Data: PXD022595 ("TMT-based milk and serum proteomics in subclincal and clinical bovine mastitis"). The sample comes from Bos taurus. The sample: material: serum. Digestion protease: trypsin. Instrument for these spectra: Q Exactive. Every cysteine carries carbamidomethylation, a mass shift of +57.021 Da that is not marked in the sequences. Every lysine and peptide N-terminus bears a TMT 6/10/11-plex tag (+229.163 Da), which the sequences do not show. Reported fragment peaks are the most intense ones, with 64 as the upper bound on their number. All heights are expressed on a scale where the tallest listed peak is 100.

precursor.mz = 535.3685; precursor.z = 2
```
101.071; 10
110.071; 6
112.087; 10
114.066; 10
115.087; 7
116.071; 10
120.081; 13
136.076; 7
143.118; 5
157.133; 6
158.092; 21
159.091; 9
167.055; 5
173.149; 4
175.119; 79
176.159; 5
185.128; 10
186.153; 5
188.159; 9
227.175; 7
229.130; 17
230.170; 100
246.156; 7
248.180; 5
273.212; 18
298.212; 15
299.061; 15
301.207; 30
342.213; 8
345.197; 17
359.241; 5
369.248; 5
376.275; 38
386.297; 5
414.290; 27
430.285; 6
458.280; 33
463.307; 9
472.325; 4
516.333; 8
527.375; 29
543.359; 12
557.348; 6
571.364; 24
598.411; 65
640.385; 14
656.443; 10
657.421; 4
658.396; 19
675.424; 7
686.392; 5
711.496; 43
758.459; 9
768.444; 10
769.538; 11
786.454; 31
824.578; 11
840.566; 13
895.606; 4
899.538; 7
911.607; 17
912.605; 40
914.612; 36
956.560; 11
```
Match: ALLALLAR
How sure: very high, 99%
Modified residues: only the fixed ones
Calculated mass: 1068.7222 Da
Measured neutral mass: 1068.722 Da
Cleavage: one end was not made by the enzyme
Order taken from the database: none
Peak identities:
* 230.17 = cleaved tag
* 175.12 = y1
* 598.41 = b4
* 711.50 = b5
* 301.21 = b1
* 527.38 = b3
* 414.29 = b2
* 158.09 = y1-NH3
* 273.21 = a1
* 229.13 = y2-NH3
* 298.21 = int. LLA
* 543.36 = y5
* 824.58 = b6
* 112.09 = immonium R-NH3
* 656.44 = y6
* 342.21 = y3-NH3
* 246.16 = y2
* 359.24 = y3
* 386.30 = a2
* 369.25 = int. ALLA
* 472.33 = y4